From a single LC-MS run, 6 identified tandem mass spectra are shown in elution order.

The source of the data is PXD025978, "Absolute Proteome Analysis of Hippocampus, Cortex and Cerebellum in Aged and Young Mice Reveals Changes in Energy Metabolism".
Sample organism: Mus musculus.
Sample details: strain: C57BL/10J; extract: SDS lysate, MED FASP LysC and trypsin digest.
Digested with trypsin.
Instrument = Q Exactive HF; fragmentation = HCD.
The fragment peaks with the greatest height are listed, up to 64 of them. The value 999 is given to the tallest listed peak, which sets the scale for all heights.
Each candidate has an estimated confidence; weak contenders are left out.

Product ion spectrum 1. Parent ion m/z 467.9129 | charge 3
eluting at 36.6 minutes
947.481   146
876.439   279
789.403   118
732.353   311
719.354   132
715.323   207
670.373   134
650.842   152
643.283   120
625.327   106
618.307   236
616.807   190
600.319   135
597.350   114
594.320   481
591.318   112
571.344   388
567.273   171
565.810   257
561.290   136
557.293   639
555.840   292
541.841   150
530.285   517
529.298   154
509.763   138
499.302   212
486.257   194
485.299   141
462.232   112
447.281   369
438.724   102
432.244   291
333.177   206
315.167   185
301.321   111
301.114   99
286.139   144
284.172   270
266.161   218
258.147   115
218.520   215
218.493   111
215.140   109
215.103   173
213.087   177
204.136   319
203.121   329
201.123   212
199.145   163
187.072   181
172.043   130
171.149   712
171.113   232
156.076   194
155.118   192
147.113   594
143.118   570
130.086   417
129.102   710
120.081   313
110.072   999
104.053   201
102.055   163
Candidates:
1. KEDIAINGEVEGK (0.99)
Elemental formula: C59H100N16O23
Precursor mass error: +1.5 ppm
Species: Mus musculus
Labelled peaks:
102.055 Imm-E
129.102 y1-H2O
130.086 y1-NH3
147.113 y1
204.136 y2
258.147 b2
286.139 internal GEV
301.114 internal NGE
315.167 y3-H2O
333.177 y3
432.244 y4
462.232 parent-NH3+++
486.257 b4
529.298 a5
557.293 b5
561.290 y5
618.307 y6
670.373 b6
715.323 y7-NH3
732.353 y7

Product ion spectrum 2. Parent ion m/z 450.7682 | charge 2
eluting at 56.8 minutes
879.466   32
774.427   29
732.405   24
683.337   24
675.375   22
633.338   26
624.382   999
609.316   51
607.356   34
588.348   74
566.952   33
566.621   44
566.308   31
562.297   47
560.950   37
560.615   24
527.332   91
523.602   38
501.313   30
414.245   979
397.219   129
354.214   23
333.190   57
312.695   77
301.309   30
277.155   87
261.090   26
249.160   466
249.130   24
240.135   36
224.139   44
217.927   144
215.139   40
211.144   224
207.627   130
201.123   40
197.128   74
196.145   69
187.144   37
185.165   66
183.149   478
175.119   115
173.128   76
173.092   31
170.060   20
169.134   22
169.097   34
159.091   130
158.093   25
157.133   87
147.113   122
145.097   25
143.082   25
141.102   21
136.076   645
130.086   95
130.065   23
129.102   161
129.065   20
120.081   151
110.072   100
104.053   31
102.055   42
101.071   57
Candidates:
1. LYPLPAAR (0.95)
Elemental formula: C43H69N11O10
Precursor mass error: -1.2 ppm
Species: Mus musculus
Labelled peaks:
136.076 Imm-Y
141.102 internal PA-CO
143.082 internal AA
158.093 y1-NH3
169.097 internal PA
175.119 y1
183.149 internal PL-CO
207.627 y4++
211.144 internal PL
240.135 internal PAA
249.160 a2
277.155 b2
312.695 y6++
397.219 y4-NH3
414.245 y4
527.332 y5
607.356 y6-NH3
624.382 y6

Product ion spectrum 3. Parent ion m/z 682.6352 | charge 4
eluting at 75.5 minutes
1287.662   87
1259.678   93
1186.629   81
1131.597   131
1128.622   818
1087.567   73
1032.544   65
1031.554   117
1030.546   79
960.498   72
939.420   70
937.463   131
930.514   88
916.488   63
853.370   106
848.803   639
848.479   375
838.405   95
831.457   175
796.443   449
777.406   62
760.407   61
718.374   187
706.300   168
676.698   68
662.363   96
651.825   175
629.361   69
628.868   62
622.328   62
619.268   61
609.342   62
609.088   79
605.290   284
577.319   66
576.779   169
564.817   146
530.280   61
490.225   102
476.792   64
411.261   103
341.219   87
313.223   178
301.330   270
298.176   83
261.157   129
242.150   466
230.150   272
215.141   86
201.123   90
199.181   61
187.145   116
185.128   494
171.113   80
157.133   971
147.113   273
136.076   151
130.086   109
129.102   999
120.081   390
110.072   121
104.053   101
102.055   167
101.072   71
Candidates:
1. ALGVGFATRQVGNVTKPTVIISQEGGK (0.90)
Elemental formula: C120H203N35O37
Precursor mass error: +1.4 ppm
Species: Mus musculus
Labelled peaks:
101.072 Imm-Q
102.055 Imm-E
120.081 Imm-F
129.102 y1-H2O
130.086 y1-NH3
147.113 y1
157.133 a2
171.113 internal LG
185.128 b2
201.123 internal VT
230.150 internal TK
242.150 b3
261.157 y3
298.176 internal PTV
313.223 a4
341.219 b4
411.261 internal PTVI
564.817 y11++
605.290 y6
628.868 y12++
718.374 y7
796.443 y23+++
831.457 y8
848.479 y25+++
930.514 y9
1128.622 y11

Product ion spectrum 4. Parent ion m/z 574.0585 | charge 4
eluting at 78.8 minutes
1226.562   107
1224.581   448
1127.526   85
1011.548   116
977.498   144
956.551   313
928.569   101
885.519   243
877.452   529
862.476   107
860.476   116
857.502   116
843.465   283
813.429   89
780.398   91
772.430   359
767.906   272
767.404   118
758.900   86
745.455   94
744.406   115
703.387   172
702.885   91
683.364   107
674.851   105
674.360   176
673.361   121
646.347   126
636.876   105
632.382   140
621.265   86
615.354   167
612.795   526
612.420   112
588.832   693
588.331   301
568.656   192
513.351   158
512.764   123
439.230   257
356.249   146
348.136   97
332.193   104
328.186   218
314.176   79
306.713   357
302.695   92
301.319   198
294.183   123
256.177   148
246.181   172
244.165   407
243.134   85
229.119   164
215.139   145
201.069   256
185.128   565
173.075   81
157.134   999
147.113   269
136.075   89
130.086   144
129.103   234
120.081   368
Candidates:
1. IASASRVTAVIPCFPYARQDK (0.90)
Elemental formula: C102H165N29O29S
Precursor mass error: +0.0 ppm
Labelled peaks:
120.081 Imm-F
129.103 y1-H2O
130.086 y1-NH3
136.075 Imm-Y
147.113 y1
157.134 a2
173.075 internal PC-CO
185.128 b2
201.069 internal PC
244.165 a3
256.177 internal RV
348.136 internal PCF
439.230 y7++
512.764 y8++
612.795 y10++
780.398 y6
877.452 y7
956.551 b10
1127.526 y9
1224.581 y10

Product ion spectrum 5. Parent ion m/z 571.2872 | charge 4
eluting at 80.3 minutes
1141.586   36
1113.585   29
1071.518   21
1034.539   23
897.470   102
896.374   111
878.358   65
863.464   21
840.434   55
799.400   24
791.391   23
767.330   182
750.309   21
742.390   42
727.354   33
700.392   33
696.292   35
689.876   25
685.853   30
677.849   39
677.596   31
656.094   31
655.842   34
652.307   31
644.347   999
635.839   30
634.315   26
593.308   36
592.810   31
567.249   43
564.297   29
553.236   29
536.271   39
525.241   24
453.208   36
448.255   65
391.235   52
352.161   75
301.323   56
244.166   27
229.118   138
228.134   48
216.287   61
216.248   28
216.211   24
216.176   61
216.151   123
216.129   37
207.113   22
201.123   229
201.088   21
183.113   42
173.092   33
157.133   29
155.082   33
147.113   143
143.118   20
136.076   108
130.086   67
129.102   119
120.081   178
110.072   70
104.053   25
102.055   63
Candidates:
1. VEAENTHVDPRFYYLGPFK (0.90)
Elemental formula: C107H152N26O30
Precursor mass error: +1.3 ppm
Species: Mus musculus
Labelled peaks:
102.055 Imm-E
110.072 Imm-H
120.081 Imm-F
129.102 y1-H2O
130.086 y1-NH3
136.076 Imm-Y
147.113 y1
155.082 internal GP
173.092 internal EA-CO
201.088 internal EA
201.123 a2
229.118 b2
352.161 internal HVD
391.235 y3
448.255 y4
453.208 internal THVD
635.839 y10-NH3++
644.347 y10++
727.354 internal PRFYY
742.390 y12-H2O++
1034.539 y8

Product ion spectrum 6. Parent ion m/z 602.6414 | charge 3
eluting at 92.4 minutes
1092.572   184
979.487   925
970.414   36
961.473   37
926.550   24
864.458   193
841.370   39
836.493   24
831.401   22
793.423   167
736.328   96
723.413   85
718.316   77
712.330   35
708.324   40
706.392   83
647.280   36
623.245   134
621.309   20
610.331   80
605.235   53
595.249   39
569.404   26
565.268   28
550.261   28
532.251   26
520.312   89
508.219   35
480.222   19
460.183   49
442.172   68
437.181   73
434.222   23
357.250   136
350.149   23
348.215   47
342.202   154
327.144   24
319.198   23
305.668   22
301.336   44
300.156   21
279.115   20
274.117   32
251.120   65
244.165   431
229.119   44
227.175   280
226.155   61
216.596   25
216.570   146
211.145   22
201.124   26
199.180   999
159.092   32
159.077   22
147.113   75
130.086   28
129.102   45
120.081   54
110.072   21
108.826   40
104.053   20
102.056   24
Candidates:
1. IPRNELLEEFMDTAK (0.90)
Elemental formula: C79H128N20O26S
Precursor mass error: -0.3 ppm
Species: Mus musculus
Labelled peaks:
102.056 Imm-E
104.053 Imm-M
120.081 Imm-F
129.102 y1-H2O
130.086 y1-NH3
147.113 y1
201.124 y2-NH3
211.145 b2
305.668 b5++
319.198 y3
434.222 y4
565.268 y5
610.331 b5
706.392 b6-NH3
712.330 y6
723.413 b6
836.493 b7
841.370 y7
970.414 y8
Likely also present: LLDASWYLPK [z=2] - b2 227.175, y2 244.165, b3 342.202, y3 357.250, y4 520.312, y6 793.423, y7 864.458, y8 979.487, y9 1092.572